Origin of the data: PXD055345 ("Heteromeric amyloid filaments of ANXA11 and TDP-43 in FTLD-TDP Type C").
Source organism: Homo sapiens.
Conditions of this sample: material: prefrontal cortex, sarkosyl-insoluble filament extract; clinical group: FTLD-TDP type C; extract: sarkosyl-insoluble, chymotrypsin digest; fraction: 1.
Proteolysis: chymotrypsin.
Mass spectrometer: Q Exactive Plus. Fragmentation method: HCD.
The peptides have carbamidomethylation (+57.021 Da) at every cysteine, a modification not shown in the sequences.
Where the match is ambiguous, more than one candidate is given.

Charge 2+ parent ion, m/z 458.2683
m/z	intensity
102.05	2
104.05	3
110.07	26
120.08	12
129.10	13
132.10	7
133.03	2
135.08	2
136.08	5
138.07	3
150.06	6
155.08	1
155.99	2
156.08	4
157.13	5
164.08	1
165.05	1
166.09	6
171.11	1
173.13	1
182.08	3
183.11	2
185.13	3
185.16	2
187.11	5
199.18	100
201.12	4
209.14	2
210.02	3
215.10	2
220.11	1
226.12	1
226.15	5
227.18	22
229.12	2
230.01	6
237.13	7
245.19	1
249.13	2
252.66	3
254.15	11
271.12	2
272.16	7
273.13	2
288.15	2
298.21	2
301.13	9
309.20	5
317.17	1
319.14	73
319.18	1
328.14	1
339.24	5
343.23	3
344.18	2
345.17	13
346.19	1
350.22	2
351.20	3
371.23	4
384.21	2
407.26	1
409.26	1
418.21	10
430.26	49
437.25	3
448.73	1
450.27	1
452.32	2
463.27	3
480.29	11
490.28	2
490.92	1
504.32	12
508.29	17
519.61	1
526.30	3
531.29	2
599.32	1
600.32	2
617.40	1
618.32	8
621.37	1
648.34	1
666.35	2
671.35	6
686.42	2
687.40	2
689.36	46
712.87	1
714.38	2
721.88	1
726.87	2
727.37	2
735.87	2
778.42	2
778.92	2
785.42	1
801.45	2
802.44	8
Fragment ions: imm H 110.07; imm Y 136.08; internal-IA-CO 157.13; internal-SL-CO 173.13; y1 182.08; internal-SL-H2O 183.11; internal-IA 185.13; a2 199.18; internal-SL 201.12; internal-VH-CO 209.14; b2 227.18; internal-VH 237.13; internal-IAS-H2O 254.15; internal-IAS 272.16; b3 298.21; y2-H2O 301.13; y2 319.14; internal-LVH 350.22; internal-ASLV 371.23; y3 418.21; internal-SLVH 437.25; y4 531.29; y5-H2O 600.32; y5 618.32; y6-H2O 671.35; y6 689.36; y7 802.44
Best candidate: LIASLVHY, confident
Monoisotopic mass: 914.5226 Da
Precursor error: -0.6 ppm
Intensity explained: 57%
Bond coverage: 7 of 7
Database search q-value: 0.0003
Residues the ladder does not order: none